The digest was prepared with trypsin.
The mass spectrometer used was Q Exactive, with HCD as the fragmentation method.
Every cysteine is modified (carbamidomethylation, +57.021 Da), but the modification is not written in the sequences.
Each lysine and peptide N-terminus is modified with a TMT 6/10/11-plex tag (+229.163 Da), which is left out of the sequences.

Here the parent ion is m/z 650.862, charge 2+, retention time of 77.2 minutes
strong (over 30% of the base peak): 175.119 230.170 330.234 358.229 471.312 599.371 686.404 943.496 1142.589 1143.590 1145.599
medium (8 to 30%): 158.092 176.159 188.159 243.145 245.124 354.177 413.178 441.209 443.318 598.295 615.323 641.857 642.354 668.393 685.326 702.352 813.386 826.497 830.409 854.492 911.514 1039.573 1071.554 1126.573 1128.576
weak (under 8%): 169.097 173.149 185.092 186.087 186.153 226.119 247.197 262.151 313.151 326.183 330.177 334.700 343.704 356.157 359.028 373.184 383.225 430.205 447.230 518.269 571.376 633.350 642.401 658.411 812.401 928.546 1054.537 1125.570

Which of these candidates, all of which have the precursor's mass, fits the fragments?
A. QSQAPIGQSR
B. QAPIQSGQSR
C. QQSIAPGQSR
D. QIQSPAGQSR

It is D, QIQSPAGQSR. Counting the matched b and y ions gives 8 for A, 8 for B, 10 for C and 15 for D.

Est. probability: 99%
Ion assignments:
y1 175.119
y2 262.151
y4 447.230
y5 518.269
y6 615.323
y7 702.352
y8 830.409
y9 943.496
b1 358.229
b2 471.312
b3 599.371
b4 686.404
b6 854.492
b7 911.514
b8 1039.573
y1-NH3 158.092
y2-NH3 245.124
y3-NH3 373.184
y4-NH3 430.205
y6-NH3 598.295
y7-NH3 685.326
y8-H2O 812.401
y8-NH3 813.386
b4-H2O 668.393
a1 330.234
a2 443.318
a3 571.376
a4 658.411
a6 826.497
p-H2O^2 641.857
p-NH3^2 642.354
internal PA 169.097
internal SP 185.092
internal GQ 186.087
internal PAG 226.119
internal QSP 313.151
internal PAGQ 354.177
internal PAGQS 441.209
intact tag 230.170